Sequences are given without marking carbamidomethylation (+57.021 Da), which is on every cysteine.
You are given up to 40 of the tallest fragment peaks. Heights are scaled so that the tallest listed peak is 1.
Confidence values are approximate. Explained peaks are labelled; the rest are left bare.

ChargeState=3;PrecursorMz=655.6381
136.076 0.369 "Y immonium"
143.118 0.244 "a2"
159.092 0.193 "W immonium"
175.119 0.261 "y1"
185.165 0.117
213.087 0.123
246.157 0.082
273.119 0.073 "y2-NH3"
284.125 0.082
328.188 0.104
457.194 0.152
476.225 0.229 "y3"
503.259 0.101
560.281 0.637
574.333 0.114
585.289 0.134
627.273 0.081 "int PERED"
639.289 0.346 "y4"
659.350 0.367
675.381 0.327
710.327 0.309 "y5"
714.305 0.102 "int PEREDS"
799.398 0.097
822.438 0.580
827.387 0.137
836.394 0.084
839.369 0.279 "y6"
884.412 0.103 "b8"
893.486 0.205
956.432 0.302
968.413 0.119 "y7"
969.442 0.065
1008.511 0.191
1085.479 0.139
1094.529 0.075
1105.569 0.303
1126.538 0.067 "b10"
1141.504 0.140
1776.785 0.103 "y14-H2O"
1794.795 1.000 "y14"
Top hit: GLPEREDSLEEAYWDR (near certain)
Modified residues: none
Precursor error: +0.7 ppm
Share of listed intensity explained: 45%
Cleavages seen: 8 of 15
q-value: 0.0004
Precursor neutral mass: 1963.892 Da
Order not fixed by the main ion series: G1-L2, P3-S8, W14-D15

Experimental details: Species sampled: Enterobacter cloacae. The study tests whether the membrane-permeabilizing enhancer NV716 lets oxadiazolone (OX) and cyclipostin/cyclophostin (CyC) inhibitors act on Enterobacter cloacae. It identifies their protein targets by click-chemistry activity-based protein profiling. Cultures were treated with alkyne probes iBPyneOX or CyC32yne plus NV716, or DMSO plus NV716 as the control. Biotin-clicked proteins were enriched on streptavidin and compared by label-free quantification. The sample: strain: ATCC 23355; material: cell lysate; extract: streptavidin enrichment of click-labelled proteins. The digesting enzyme was trypsin. MS instrument: Q Exactive Plus. Processing: isotope clusters collapsed and converted to charge 1; other peaks left as measured.